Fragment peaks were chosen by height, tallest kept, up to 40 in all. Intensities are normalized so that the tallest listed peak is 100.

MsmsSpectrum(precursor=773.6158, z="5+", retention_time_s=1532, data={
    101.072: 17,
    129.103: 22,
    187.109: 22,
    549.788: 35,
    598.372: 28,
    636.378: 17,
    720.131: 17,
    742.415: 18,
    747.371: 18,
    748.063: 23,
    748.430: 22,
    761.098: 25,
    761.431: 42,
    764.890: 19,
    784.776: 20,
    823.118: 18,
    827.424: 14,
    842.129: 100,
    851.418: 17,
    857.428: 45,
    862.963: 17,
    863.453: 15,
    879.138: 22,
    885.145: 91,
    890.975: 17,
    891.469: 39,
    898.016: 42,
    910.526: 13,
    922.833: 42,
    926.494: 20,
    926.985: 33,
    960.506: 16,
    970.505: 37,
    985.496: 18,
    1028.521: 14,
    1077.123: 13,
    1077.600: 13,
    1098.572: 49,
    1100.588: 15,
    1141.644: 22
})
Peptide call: IASSHVFDLQIEGDAGAETKPALVWKVEHHPTKPR - 0.90
Precursor mass error: +8.0 ppm; Protein match: Large ribosomal subunit protein bL25 (rplY, A0A4P6HIM1); Stretches of unproven order: I1-D8, G16-A17, E18-K20, P21-K26, V27-H30, P31-R35
Fragment matches: imm(Q) at 101.07, b(10) 2+ at 549.79, y(5) at 598.37, y(12)-H2O 2+ at 748.43, y(20) 3+ at 761.10, y(20) 3+ M+1 at 761.43, y(21) 3+ at 784.78, y(22) 3+ at 823.12, y(23) 3+ at 842.13, b(8) at 857.43, y(24) 3+ at 885.15, y(15) 2+ at 898.02, y(25) 3+ at 922.83, b(9) at 970.51, y(18) 2+ at 1077.12, b(10) at 1098.57, y(9) at 1100.59

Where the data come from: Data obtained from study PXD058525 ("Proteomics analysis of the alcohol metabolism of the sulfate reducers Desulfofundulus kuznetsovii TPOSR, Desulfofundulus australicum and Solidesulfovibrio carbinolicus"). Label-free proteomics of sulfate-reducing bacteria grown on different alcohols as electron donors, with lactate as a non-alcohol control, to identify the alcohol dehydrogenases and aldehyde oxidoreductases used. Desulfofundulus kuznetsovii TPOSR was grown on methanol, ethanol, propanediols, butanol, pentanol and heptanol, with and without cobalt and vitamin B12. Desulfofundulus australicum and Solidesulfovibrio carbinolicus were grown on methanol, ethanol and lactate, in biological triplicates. Conditions of this sample: material: cells; genotype: wild type; treatment: electron donor: ethanol; dose: 20 mM; medium: sulfate basal medium with cobalt and vitamin B12; time: mid-exponential phase. Digestion: trypsin. Fragmentation was carried out by HCD, with Orbitrap Exploris 480 as the instrument.